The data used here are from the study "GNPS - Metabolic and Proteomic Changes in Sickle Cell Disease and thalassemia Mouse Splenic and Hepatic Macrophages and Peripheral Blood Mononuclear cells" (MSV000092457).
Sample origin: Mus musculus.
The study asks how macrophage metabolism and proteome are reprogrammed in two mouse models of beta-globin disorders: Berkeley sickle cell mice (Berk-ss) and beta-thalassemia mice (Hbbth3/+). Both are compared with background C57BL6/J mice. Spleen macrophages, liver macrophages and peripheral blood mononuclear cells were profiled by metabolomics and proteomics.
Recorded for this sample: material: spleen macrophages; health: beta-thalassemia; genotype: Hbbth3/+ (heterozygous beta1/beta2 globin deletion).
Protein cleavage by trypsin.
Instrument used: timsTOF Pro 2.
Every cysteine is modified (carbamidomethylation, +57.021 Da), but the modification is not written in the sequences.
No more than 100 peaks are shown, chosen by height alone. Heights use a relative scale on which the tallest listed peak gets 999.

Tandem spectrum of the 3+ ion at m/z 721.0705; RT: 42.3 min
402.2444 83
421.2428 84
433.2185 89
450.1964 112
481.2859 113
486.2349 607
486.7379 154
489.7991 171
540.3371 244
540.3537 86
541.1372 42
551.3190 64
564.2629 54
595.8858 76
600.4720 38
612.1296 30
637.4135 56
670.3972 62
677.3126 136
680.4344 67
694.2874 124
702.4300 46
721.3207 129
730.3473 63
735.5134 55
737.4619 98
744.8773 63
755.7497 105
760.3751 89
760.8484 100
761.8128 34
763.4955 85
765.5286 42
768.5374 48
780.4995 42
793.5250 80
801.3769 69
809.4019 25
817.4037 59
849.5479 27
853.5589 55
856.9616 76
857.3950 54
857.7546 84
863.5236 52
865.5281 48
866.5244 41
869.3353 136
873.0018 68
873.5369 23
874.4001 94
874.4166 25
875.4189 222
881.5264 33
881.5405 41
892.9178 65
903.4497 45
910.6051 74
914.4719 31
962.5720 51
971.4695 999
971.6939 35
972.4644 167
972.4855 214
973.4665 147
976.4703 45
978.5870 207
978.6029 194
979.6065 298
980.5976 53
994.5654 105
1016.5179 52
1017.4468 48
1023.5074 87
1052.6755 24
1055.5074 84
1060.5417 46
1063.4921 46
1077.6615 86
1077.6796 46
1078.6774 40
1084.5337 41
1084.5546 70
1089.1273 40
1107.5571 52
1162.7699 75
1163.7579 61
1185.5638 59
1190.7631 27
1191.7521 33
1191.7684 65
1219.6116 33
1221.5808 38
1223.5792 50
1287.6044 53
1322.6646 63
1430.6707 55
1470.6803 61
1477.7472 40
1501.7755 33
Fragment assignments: y3 402.24 | y6 760.38 | y7 817.40 | y8 874.42 | y9 971.47 | y9++ 486.23 | y10 1084.55 | b5 540.35 | b6 637.41 | b8 849.55 | b9 978.60 | b9++ 489.80 | b10 1077.66 | b11 1190.76 | b11++ 595.89 | y8-NH3 857.40 | b9-NH3++ 481.29 | y9++ isotope 486.74 | y9 isotope 972.46 | y9 2nd isotope 973.47
Best candidate: NALKLPVLEVLPGGGWDNLR
Reliability: 0.99
Also possible: -
Mods: none | Elemental formula: C99H161N27O27 | Share of listed intensity explained: 36% | Cleavages seen: 10 of 19 | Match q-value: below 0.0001 | Taxon: Mus musculus | Observed mass: 2160.190 Da | Order not fixed by the main ion series: N1-L5, V7-L8, G15-D17, N18-R20